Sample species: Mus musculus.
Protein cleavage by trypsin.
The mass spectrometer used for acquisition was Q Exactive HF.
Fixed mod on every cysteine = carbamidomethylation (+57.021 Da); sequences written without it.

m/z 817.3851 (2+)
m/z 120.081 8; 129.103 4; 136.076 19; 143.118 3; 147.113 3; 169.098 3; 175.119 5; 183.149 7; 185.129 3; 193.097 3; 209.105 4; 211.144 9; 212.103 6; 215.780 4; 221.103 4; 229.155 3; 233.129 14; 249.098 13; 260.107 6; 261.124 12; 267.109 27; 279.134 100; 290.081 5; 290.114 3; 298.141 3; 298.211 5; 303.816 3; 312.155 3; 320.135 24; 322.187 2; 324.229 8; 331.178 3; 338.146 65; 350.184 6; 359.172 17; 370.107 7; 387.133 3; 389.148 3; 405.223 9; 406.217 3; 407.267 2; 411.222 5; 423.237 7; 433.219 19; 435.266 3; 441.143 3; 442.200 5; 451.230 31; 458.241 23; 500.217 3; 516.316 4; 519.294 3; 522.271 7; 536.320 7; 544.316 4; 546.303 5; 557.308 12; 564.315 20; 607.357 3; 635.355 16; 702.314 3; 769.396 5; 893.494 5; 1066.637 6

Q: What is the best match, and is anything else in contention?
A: VCEPLLGYYPYPY
How sure: 99%

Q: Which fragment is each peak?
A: immonium Y 136.076; b_2 260.107; y_2-H2O 261.124; y_2 279.134; int. PLL 324.229; int. CEP 387.133; b_3 389.148; y_3 442.200; int. CEPL 500.217; int. PLLGY 544.316; y_5 702.314; b_7 769.396

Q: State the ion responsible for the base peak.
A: For m/z 279.134, the assignment is y_2: the last 2 residues (PY), charge 1+.

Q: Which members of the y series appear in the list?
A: y2, y3 and y5.